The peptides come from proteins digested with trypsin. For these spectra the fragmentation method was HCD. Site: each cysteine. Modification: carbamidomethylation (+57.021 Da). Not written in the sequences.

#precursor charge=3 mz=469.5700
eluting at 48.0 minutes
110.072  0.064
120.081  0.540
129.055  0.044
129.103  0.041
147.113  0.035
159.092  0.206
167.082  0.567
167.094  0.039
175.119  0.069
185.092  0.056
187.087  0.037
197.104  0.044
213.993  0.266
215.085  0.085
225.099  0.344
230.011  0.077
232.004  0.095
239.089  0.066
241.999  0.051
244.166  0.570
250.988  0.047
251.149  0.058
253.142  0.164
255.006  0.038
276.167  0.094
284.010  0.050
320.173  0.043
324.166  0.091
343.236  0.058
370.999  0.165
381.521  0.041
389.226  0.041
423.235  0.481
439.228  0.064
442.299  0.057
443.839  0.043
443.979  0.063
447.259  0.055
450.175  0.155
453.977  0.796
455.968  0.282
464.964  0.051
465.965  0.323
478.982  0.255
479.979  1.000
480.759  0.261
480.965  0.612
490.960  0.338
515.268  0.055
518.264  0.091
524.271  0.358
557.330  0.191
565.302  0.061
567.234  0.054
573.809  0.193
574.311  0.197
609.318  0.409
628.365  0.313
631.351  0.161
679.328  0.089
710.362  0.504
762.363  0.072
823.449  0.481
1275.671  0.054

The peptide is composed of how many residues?
Its length is 11 residues.

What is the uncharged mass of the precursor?
Mass (neutral) 1405.688 Da, computed as (m/z − 1.00728) × 3.

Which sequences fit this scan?
EMVSHLTWFTR
Match confidence: confident, 99%
Lower-ranked matches: -

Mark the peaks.
imm(H) 110.072; imm(F) 120.081; imm(W) 159.092; y1 175.119; y2 276.167; VSH internal 324.166; y3 423.235; SHLT internal 439.228; y7²⁺ 480.759; y8-H2O²⁺ 515.268; y8²⁺ 524.271; y9-NH3²⁺ 565.302; y9²⁺ 573.809; y9²⁺+i 574.311; y4 609.318; b6-H2O 679.328; y5 710.362; y6 823.449